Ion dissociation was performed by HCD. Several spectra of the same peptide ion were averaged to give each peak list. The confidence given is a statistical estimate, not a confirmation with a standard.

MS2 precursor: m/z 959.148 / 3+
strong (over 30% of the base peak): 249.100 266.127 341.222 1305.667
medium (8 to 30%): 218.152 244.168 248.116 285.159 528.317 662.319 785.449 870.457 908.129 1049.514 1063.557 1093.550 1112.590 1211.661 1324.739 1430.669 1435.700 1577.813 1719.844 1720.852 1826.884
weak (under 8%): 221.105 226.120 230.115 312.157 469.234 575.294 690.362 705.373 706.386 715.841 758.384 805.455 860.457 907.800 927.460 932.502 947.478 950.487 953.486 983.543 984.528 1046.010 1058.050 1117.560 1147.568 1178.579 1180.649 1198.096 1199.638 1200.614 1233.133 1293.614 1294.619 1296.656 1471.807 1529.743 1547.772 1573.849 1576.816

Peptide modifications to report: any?
No modifications to list.

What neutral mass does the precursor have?
Using (m/z − 1.00728) × 3, the mass is 2874.422 Da.

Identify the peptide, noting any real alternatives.
HQPDVIGLQETKVHDDMFPLEEVAK
Chance of being right: 99%

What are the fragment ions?
- y2, 218.152
- y7, 785.449
- y9, 1063.557
- y10, 1178.579
- y11, 1293.614
- y12, 1430.669
- y12^2, 715.841
- y13, 1529.743
- y19^2, 1093.550
- y21^2, 1199.638
- y23^2, 1305.667
- b2, 266.127
- b6, 690.362
- b10, 1117.560
- b18^2, 1046.010
- y23-H2O^2, 1296.656
- b2-H2O, 248.116
- b2-NH3, 249.100
- b11-H2O, 1200.614
- parent-NH3^3, 953.486
- int(QP), 226.120
- int(PDV), 312.157
- int(PLEE), 469.234
- y11 M+1, 1294.619

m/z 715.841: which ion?
The ion observed at m/z 715.841 is y12^2. It represents the last 12 residues (HDDMFPLEEVAK), charge 2+.

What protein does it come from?
Exodeoxyribonuclease III (xthA, P09030), residues 25 to 49.

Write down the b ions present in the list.
b2, b6, b10 and b18.

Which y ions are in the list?
y2, y7, y9, y10, y11, y12, y13, y19, y21 and y23.